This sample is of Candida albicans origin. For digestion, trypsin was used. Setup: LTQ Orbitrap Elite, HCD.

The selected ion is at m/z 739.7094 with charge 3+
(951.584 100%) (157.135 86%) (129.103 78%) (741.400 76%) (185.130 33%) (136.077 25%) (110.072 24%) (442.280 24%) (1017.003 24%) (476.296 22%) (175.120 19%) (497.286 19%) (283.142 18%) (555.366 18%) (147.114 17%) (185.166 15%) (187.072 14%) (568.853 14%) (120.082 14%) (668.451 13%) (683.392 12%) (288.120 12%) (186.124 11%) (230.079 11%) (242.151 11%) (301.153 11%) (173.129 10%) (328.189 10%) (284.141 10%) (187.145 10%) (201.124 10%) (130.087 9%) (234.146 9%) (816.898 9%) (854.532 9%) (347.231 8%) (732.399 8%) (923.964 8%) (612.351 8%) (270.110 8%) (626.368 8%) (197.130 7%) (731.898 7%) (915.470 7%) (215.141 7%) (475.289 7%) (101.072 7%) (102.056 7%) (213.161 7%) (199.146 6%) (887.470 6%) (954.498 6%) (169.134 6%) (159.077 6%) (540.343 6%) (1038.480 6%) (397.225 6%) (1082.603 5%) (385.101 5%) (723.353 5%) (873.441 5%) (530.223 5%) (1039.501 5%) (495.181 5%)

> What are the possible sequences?
ALGETIEEEYKDNLHQLSK (0.99)

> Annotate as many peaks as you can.
- imm Q, 101.072
- imm E, 102.056
- imm H, 110.072
- y1-H2O, 129.103
- y1-NH3, 130.087
- imm Y, 136.077
- y1, 147.114
- a2, 157.135
- b2, 185.130
- y2, 234.146
- b3, 242.151
- GET-H2O internal, 270.110
- GET internal, 288.120
- y3, 347.231
- y4, 475.289
- y5, 612.351
- y13^2+, 816.898
- y14^2+, 873.441
- y15^2+, 923.964
- y8, 954.498
- y17^2+, 1017.003
- y9, 1082.603